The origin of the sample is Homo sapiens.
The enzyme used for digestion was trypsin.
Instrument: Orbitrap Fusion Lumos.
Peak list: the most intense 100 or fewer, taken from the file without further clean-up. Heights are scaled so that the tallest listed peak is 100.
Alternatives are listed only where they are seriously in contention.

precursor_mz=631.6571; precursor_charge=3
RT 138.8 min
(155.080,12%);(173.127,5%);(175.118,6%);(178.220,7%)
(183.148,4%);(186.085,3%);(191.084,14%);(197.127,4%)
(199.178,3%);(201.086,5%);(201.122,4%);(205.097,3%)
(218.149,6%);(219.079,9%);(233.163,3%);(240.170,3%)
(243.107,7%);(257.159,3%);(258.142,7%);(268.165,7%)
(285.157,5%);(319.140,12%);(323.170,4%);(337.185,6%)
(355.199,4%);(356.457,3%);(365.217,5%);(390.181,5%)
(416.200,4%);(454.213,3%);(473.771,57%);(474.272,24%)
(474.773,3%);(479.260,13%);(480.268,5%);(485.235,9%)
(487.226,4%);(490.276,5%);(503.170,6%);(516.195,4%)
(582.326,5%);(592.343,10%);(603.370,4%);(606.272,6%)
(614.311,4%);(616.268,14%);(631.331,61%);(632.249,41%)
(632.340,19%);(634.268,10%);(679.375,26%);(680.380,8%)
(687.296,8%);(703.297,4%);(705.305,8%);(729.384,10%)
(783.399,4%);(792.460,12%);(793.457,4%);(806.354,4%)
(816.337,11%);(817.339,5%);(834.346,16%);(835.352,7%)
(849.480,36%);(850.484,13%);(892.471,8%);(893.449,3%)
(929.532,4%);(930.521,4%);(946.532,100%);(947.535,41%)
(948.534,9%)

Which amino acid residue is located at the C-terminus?
K, lysine.

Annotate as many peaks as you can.
y2 +AK = 218.149, y3 +F = 365.217, y4 +N = 479.260, y5 +I = 592.343, y6 +S = 679.375, y7 +L = 792.460, y8 +G = 849.480, y9 +P = 946.532, y9++ = 473.771, b2 +SM = 219.079, b7 = 634.268, b8 +A = 705.305, b9 +E = 834.346, y2-NH3 = 201.122, b6-H2O = 503.170, b8-H2O = 687.296, b9-H2O = 816.337, a2 = 191.084, a7 = 606.272, a9 = 806.354, int(PG) = 155.080, int(AE) = 201.086, int(GLS) = 258.142, int(IPG) = 268.165, int(GGGL) = 285.157, int(PGLS) = 355.199, int(PGLSIN) = 582.326, y9++ iso1 = 474.272, y9++ iso2 = 474.773, y6 iso1 = 680.380, y7 iso1 = 793.457, b9-H2O iso1 = 817.339, b9 iso1 = 835.352, y8 iso1 = 850.484, y9 iso1 = 947.535, y9 iso2 = 948.534

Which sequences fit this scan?
SMMGGGLAEIPGLSINFAK
Posterior probability: 99%
Competing matches: none close

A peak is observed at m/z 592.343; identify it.
The annotation at m/z 592.343 is y5, which stands for the last 5 residues (INFAK), charge 1+.

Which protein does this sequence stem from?
Peroxisomal multifunctional enzyme type 2 (HSD17B4, P51659), residues 385 to 403.

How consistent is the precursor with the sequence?
Error in ppm: -2.2 (calculated m/z 631.6585).

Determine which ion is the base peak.
At m/z 946.532: y9, corresponding to the last 9 residues (PGLSINFAK), charge 1+.